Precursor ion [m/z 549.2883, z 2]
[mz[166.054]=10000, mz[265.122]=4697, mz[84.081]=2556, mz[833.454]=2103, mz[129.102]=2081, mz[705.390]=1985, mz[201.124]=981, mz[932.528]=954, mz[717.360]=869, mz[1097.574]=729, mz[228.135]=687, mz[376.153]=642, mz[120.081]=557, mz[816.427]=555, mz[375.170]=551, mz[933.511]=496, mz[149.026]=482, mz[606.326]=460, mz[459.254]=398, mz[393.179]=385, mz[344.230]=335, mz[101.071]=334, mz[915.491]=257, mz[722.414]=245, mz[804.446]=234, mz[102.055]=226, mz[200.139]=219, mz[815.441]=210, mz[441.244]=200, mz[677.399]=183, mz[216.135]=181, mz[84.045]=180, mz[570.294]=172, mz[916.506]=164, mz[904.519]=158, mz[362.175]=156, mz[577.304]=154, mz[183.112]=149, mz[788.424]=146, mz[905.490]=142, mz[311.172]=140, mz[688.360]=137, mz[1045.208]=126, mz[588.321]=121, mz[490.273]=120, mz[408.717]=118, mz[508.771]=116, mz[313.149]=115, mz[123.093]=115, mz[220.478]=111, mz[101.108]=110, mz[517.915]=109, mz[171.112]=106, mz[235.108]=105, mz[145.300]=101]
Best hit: KSKDFVQVM(ox) [99%]
PTMs: oxidation on M9; Cleavages seen: 7 of 8; From protein: DNA-dependent protein kinase catalytic subunit (PRKDC, P78527); Position in protein: 2416-2424; Organism: Homo sapiens; Measured neutral mass: 1096.562 Da; Order taken from the database: K1-S2
Peak annotations:
[mz[166.054]=10000 = y1, mz[265.122]=4697 = y2, mz[84.081]=2556 = Imm-K-NH3, mz[833.454]=2103 = b7, mz[129.102]=2081 = n/a, mz[705.390]=1985 = b6, mz[201.124]=981 = y2-CH4SO, mz[932.528]=954 = b8, mz[717.360]=869 = n/a, mz[1097.574]=729 = parent, mz[228.135]=687 = int. VQ, mz[376.153]=642 = y3-NH3, mz[120.081]=557 = Imm-F, mz[816.427]=555 = b7-NH3, mz[375.170]=551 = y3-H2O, mz[933.511]=496 = n/a, mz[149.026]=482 = n/a, mz[606.326]=460 = b5, mz[459.254]=398 = b4, mz[393.179]=385 = y3, mz[344.230]=335 = b3, mz[101.071]=334 = Imm-Q, mz[915.491]=257 = b8-NH3, mz[722.414]=245 = n/a, mz[804.446]=234 = n/a, mz[102.055]=226 = y1-CH4SO, mz[200.139]=219 = int. VQ-CO, mz[815.441]=210 = b7-H2O, mz[441.244]=200 = b4-H2O, mz[677.399]=183 = a6, mz[216.135]=181 = b2, mz[84.045]=180 = Imm-Q-NH3, mz[570.294]=172 = n/a, mz[916.506]=164 = n/a, mz[904.519]=158 = n/a, mz[362.175]=156 = int. DFV, mz[577.304]=154 = n/a, mz[183.112]=149 = n/a, mz[788.424]=146 = n/a, mz[905.490]=142 = n/a, mz[311.172]=140 = n/a, mz[688.360]=137 = n/a, mz[1045.208]=126 = n/a, mz[588.321]=121 = n/a, mz[490.273]=120 = n/a, mz[408.717]=118 = b7-NH3 2+, mz[508.771]=116 = n/a, mz[313.149]=115 = n/a, mz[123.093]=115 = n/a, mz[220.478]=111 = n/a, mz[101.108]=110 = a1, mz[517.915]=109 = n/a, mz[171.112]=106 = n/a, mz[235.108]=105 = n/a, mz[145.300]=101 = n/a]

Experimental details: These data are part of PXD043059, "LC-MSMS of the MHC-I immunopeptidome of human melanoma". Organism(s): Homo sapiens. Conditions of this sample: extract: MHC class I immunoprecipitated peptides. Which protease was used? None; the peptides were measured undigested. Instrument used: orbitrap.